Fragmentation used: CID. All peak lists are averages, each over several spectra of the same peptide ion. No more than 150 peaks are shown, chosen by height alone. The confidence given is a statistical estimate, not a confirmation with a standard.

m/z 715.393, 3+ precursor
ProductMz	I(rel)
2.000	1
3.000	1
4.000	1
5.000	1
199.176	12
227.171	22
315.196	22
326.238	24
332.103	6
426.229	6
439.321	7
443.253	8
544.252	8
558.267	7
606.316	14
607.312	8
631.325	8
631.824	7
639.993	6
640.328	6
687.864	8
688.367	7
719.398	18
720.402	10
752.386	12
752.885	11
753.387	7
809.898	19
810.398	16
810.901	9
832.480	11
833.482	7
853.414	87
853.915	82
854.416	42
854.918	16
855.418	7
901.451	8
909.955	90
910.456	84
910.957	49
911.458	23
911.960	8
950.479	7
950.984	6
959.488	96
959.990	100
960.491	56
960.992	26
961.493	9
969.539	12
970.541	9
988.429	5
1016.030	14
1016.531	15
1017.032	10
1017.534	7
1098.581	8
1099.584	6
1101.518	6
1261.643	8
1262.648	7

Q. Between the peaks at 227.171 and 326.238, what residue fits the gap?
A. The step is 99.067; valine (V) has residue mass 99.068 and matches it.

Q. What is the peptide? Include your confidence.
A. LLVLSDEIYEHIIYQPAK (99%)

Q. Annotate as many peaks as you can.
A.
| m/z | ion |
|---|---|
| 315.20 | y3+ |
| 443.25 | y4+ |
| 606.32 | y5+ |
| 719.40 | y6+ |
| 832.48 | y7+ |
| 969.54 | y8+ |
| 1098.58 | y9+ |
| 1261.64 | y10+ |
| 631.33 | y10++ |
| 687.86 | y11++ |
| 752.39 | y12++ |
| 809.90 | y13++ |
| 853.41 | y14++ |
| 909.96 | y15++ |
| 959.49 | y16++ |
| 639.99 | y16+++ |
| 1016.03 | y17++ |
| 227.17 | b2+ |
| 326.24 | b3+ |
| 439.32 | b4+ |
| 426.23 | y4-NH3+ |
| 950.48 | y16-H2O++ |
| 199.18 | a2+ |
| 332.10 | int. SDE |
| 607.31 | y5+ isotope |
| 631.82 | y10++ isotope |
| 640.33 | y16+++ isotope |
| 688.37 | y11++ isotope |
| 720.40 | y6+ isotope |
| 752.89 | y12++ isotope |
| 753.39 | y12++ 2nd isotope |
| 810.40 | y13++ isotope |
| 810.90 | y13++ 2nd isotope |
| 833.48 | y7+ isotope |
| 853.92 | y14++ isotope |
| 854.42 | y14++ 2nd isotope |
| 854.92 | y14++ 3rd isotope |
| 910.46 | y15++ isotope |
| 910.96 | y15++ 2nd isotope |
| 911.46 | y15++ 3rd isotope |
| 950.98 | y16-H2O++ isotope |
| 959.99 | y16++ isotope |
| 960.49 | y16++ 2nd isotope |
| 960.99 | y16++ 3rd isotope |
| 970.54 | y8+ isotope |
| 1016.53 | y17++ isotope |
| 1017.03 | y17++ 2nd isotope |
| 1017.53 | y17++ 3rd isotope |
| 1099.58 | y9+ isotope |
| 1262.65 | y10+ isotope |